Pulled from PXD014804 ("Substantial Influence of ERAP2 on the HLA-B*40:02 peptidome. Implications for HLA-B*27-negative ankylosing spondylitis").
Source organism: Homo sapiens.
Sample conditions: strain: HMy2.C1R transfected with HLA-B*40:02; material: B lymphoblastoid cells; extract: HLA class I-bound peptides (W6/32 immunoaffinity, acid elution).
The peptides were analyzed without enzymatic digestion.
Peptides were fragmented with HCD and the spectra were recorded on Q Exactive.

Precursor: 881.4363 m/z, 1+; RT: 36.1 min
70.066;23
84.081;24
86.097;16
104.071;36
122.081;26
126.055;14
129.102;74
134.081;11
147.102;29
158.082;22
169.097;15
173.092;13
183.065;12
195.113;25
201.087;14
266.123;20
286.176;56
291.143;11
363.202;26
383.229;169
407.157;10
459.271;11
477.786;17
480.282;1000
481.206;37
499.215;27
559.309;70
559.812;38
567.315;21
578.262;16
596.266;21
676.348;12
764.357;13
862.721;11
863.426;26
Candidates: {"GEAGSPPPAV": "99%"}
Modifications: none
Chemical formula: C38H60N10O14
Intensity explained: 76%
Cleavages seen: 5 of 9
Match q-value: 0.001
Source protein: Nuclear factor of activated T-cells 5 (NFAT5, O94916)
Fragment ions: y3 286.18, y4 383.23, y5 480.28, y6 567.32, b6 499.22, b7 596.27, b9 764.36, b6-H2O 481.21, b7-H2O 578.26, parent-H2O 863.43, int. PA 169.10, int. EA-CO 173.09, int. PP 195.11, int. EA 201.09, int. PPPA 363.20, imm(P) 70.07